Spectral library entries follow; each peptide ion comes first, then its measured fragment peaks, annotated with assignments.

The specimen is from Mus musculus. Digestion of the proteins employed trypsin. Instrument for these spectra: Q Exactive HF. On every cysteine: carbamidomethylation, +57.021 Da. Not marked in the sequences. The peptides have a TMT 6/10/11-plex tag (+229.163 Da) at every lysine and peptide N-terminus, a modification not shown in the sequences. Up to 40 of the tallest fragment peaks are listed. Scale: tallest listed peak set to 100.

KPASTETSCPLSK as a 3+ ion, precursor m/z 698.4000
110.072 6
133.043 12 immonium C(cam)
171.077 5
173.150 7
175.119 8
176.160 7
183.149 11
188.160 6
230.170 100 intact tag
247.197 6
248.180 5
268.129 5
273.212 6
280.221 9
294.218 7 b_1++
313.244 5
376.276 29 y_1
378.262 5 b_3++
421.779 8 b_4++
429.304 5
430.303 5
458.305 10
463.308 51 y_2
472.303 10 b_5++
522.827 17
536.824 29 b_6++
554.314 9
559.433 9 a_1
573.350 7
576.392 20 y_3
578.344 8 b_7-H2O++
587.348 18 b_7++
587.429 33 b_1
621.859 10 b_8-H2O++
630.865 8 b_8++
673.445 61 y_4
687.877 6
833.477 9 y_5
920.509 8 y_6
1072.641 6 b_6
Confidence: probable

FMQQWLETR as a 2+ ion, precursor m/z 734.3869
101.072 7 immonium Q
110.072 42
112.087 6 immonium R-NH3
120.081 10 immonium F
158.093 12 y_1-NH3
159.092 20 immonium W
175.119 27 y_1
176.160 5
188.160 9
230.171 100 intact tag
259.141 5 y_2-NH3
260.107 5
262.184 6
276.167 24 y_2
301.244 14
303.178 14
329.239 21
343.255 8
349.244 8 a_1
376.276 15
377.239 14 b_1
442.323 9
508.280 14 b_2
571.386 6
586.414 8
602.372 14
636.339 16 b_3
653.364 5
715.456 13
716.521 8
726.003 10
736.404 6 a_4
764.398 24 b_4
814.526 8
950.477 6 b_5
1139.792 5
1309.898 9
1310.639 9
1310.900 20
1311.642 10
Confidence: confident

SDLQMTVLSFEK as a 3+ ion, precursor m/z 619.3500
101.072 13 immonium Q
102.056 12 immonium E
104.053 23 immonium M
115.087 12
120.081 94 immonium F
136.076 35
175.119 21
201.124 9 int(TV)
207.113 12
215.085 17
230.170 92 intact tag
255.145 20
272.172 28
315.259 11
343.255 20
376.276 77 y_1
377.239 15
432.230 51 b_2
448.276 21
458.277 11
505.319 48 y_2
523.345 10
545.314 53 b_3
562.338 19
565.321 9
571.366 12
595.345 37
600.336 14
645.379 11 a_4
652.387 24 y_3
670.435 14
673.371 100 b_4
694.414 20
739.420 44 y_4
804.414 28 b_5
823.457 25
852.504 18 y_5
887.450 47 b_6-H2O
905.461 24 b_6
943.478 18
Confidence: confident

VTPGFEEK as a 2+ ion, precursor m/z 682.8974
155.082 17
171.077 5
173.150 5
175.119 8
176.160 5
186.153 5
188.160 7
230.170 100 intact tag
252.135 5
268.130 6
287.192 9
301.244 20 a_1
319.172 5
326.187 5
329.239 30 b_1
359.213 7
376.276 21 y_1
384.246 5
386.261 7
402.291 5 a_2
430.287 17 b_2
472.298 5
505.319 11 y_2
526.320 4
554.315 46
602.290 9
634.362 6 y_3
699.342 8
754.412 5
756.363 12
782.406 6
791.427 5
827.402 11
838.454 6 y_5
839.429 10
855.423 5
935.505 19 y_6
1036.550 5 y_7
1110.554 5
1207.659 5
Confidence: confident

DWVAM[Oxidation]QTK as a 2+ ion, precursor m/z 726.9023
110.072 8
136.076 7
155.082 6
175.119 11
176.160 7
188.160 10
230.170 100 intact tag
273.213 18
301.244 6
345.197 69 b_1
351.731 10
376.276 42 y_1
477.324 19 y_2
489.360 6
503.283 24 a_2
531.277 42 b_2
531.334 8
532.289 9
560.289 11
582.838 11
588.357 5 y_3-NH3
601.390 9
602.352 23 a_3
605.383 12 y_3
628.342 10
630.347 31 b_3
630.401 6
639.859 7
652.375 15
673.378 6
688.421 21 y_4-CH4SO
694.902 46 precursor-CH4SO++
701.383 25 b_4
759.459 28 y_5-CH4SO
784.421 11 b_5-CH4SO
858.531 9 y_6-CH4SO
912.480 6 b_6-CH4SO
1044.605 8 y_7-CH4SO
1230.669 7
1231.669 13
Confidence: confident

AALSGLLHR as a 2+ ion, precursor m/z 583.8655
110.072 100 immonium H
112.087 8 immonium R-NH3
116.071 7
155.093 11
156.077 9
158.093 20 y_1-NH3
175.119 97 y_1
180.088 6
188.160 12
230.170 83 intact tag
251.151 14 int(LH)
252.146 28
273.213 22 a_1
278.125 10
295.152 33 y_2-NH3
301.208 32 b_1
312.179 12 y_2
344.250 12 a_2
372.245 33 b_2
393.234 7
408.235 9 y_3-NH3
425.260 7 y_3
457.334 9 a_3
485.331 23 b_3
572.362 19 b_4
611.371 10 b_5-H2O
629.383 83 b_5
682.399 11 y_6
714.473 33 a_6
742.468 70 b_6
795.483 8 y_7
827.556 7 a_7
855.553 28 b_7
866.521 18 y_8
937.553 14
991.577 7
992.574 8
1008.596 28
1009.596 62
1012.602 23
Confidence: confident